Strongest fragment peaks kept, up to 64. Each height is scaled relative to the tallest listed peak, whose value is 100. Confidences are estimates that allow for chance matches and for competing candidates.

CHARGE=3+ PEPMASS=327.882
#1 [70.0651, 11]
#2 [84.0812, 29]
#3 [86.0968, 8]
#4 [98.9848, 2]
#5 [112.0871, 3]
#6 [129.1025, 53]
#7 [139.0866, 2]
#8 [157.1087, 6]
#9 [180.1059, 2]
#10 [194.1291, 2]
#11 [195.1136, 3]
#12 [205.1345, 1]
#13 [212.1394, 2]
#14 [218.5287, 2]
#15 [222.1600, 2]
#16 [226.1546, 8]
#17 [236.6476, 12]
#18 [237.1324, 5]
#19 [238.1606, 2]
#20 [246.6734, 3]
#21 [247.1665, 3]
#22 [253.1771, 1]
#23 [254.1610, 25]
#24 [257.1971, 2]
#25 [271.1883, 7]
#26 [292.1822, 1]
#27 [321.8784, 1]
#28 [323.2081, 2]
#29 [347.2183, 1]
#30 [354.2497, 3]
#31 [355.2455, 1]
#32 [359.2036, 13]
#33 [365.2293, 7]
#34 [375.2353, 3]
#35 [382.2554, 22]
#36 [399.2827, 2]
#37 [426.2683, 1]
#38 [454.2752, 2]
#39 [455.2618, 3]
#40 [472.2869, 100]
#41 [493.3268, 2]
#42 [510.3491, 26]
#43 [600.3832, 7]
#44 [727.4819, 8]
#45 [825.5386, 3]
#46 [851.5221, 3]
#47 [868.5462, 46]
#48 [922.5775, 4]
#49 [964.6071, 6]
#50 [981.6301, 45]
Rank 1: RPKKPRSL
Certainty: 99%
Other candidates: -
Mods: none
Chemical formula: C43H80N16O10
Calculated monoisotopic mass: 980.6243 Da
Matched intensity: 65%
Bond coverage: 4 of 7
Source protein: 1,4-alpha-glucan-branching enzyme (GBE1, Q04446)
Species: Homo sapiens
Observed mass: 980.624 Da
Order not fixed by the main ion series: R1-P2, R6-L8
Annotation:
- y3, 375.2353
- y4, 472.2869
- y4++, 236.6476
- y5, 600.3832
- b2, 254.1610
- b3, 382.2554
- b4, 510.3491
- y4-H2O, 454.2752
- y4-NH3, 455.2618
- y5-NH3++, 292.1822
- b2-NH3, 237.1324
- b3-NH3, 365.2293
- b4-NH3, 493.3268
- b4-H2O++, 246.6734
- b4-NH3++, 247.1665
- parent-H2O+++, 321.8784
- parent, 981.6301
- internal PK, 226.1546
- internal KK, 257.1971
- internal PKK, 354.2497
- immonium P, 70.0651
- immonium K-NH3, 84.0812
- immonium L/I, 86.0968
- immonium R-NH3, 112.0871

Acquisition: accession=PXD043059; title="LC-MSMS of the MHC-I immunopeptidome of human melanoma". The sample derives from Homo sapiens. Conditions of this sample: extract: MHC class I immunoprecipitated peptides. Which protease was used? None; the peptides were measured undigested. The mass spectrometer was orbitrap.